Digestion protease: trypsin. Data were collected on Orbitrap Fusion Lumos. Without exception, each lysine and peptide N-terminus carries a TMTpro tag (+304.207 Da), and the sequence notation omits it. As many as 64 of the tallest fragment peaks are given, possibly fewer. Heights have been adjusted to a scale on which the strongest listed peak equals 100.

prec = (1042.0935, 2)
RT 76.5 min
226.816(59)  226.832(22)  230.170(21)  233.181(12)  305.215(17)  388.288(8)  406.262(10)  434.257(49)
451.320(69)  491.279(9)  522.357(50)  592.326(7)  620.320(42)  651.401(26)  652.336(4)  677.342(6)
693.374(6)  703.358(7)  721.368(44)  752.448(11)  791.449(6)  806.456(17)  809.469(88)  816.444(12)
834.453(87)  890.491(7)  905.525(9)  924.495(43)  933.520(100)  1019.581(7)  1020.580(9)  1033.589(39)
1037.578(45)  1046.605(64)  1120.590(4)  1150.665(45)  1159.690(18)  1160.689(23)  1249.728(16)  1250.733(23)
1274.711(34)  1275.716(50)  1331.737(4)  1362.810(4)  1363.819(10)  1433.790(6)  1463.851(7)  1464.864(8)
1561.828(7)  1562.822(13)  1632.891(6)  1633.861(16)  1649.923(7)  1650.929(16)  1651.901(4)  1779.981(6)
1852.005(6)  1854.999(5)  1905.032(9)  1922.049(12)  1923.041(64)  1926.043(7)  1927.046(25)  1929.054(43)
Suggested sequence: EGETLVLLDGTEAK
ID confidence: secure
Alternative assignments: none found
Modifications: only the fixed ones
Molecular formula: C79[13C]14H157N17[15N]4O31
Share of listed intensity explained: 70%
Order taken from the database: none
Ions assigned:
451.320,y1
522.357,y2
651.401,y3
752.448,y4
809.469,y5
924.495,y6
1037.578,y7
1150.665,y8
1249.728,y9
1362.810,y10
1463.851,y11
1649.923,y13
434.257,b1
491.279,b2
620.320,b3
721.368,b4
834.453,b5
933.520,b6
1046.605,b7
1159.690,b8
1274.711,b9
1331.737,b10
1561.828,b12
703.358,b4-18
816.444,b5-18
406.262,a1
592.326,a3
693.374,a4
806.456,a5
905.525,a6
305.215,intact tag
1160.689,b8 M+1
1250.733,y9 M+1
1275.716,b9 M+1
1464.864,y11 M+1